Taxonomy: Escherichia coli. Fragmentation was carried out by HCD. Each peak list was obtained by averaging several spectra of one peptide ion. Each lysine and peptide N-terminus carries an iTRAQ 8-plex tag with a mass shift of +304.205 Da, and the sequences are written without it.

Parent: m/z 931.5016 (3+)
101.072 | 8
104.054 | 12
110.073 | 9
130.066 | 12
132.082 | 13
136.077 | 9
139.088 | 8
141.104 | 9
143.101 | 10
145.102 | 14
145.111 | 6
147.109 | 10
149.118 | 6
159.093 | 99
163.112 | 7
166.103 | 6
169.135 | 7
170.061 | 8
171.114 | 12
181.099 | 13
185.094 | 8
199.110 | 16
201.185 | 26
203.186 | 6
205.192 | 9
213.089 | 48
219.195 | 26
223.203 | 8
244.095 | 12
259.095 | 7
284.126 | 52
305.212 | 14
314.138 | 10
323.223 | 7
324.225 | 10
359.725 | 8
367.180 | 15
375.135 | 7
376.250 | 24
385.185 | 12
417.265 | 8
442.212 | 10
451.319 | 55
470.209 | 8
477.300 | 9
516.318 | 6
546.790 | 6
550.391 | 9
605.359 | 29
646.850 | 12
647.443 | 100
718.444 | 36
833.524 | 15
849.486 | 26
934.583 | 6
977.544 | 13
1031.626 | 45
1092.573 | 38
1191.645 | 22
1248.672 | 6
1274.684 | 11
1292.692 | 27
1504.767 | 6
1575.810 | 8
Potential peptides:
1. ATQLMQDVTPDAWPTWPVK	confident, 99%
Mods: only the fixed ones
Calculated monoisotopic mass: 2791.4828 Da
Bond coverage: 16 of 18
From protein: Phytase AppA (appA, P07102)
Protein's organism: Escherichia coli
Stretches of unproven order: P10-D11, P14-T15
Assigned peaks:
101.072 | 8 immonium Q
104.054 | 12 immonium M
110.073 | 9 none
130.066 | 12 none
132.082 | 13 none
136.077 | 9 none
139.088 | 8 none
141.104 | 9 none
143.101 | 10 none
145.102 | 14 none
145.111 | 6 none
147.109 | 10 none
149.118 | 6 none
159.093 | 99 immonium W
163.112 | 7 none
166.103 | 6 none
169.135 | 7 none
170.061 | 8 none
171.114 | 12 int(TP-CO)
181.099 | 13 int(TP-H2O)
185.094 | 8 int(PD-CO)
199.110 | 16 int(TP)
201.185 | 26 none
203.186 | 6 none
205.192 | 9 none
213.089 | 48 int(PD)
219.195 | 26 none
223.203 | 8 none
244.095 | 12 int(QD)
259.095 | 7 none
284.126 | 52 int(PDA)
305.212 | 14 tag ion
314.138 | 10 int(TPD)
323.223 | 7 none
324.225 | 10 y3++
359.725 | 8 none
367.180 | 15 int(WPT-H2O)
375.135 | 7 int(MQD)
376.250 | 24 b1
385.185 | 12 int(WPT)
417.265 | 8 y4++
442.212 | 10 none
451.319 | 55 y1
470.209 | 8 int(PDAW)
477.300 | 9 b2
516.318 | 6 y6++
546.790 | 6 none
550.391 | 9 y2
605.359 | 29 b3
646.850 | 12 none
647.443 | 100 y3
718.444 | 36 b4
833.524 | 15 y4
849.486 | 26 b5
934.583 | 6 none
977.544 | 13 b6
1031.626 | 45 y6
1092.573 | 38 b7
1191.645 | 22 b8
1248.672 | 6 none
1274.684 | 11 b9-H2O
1292.692 | 27 b9
1504.767 | 6 b11
1575.810 | 8 b12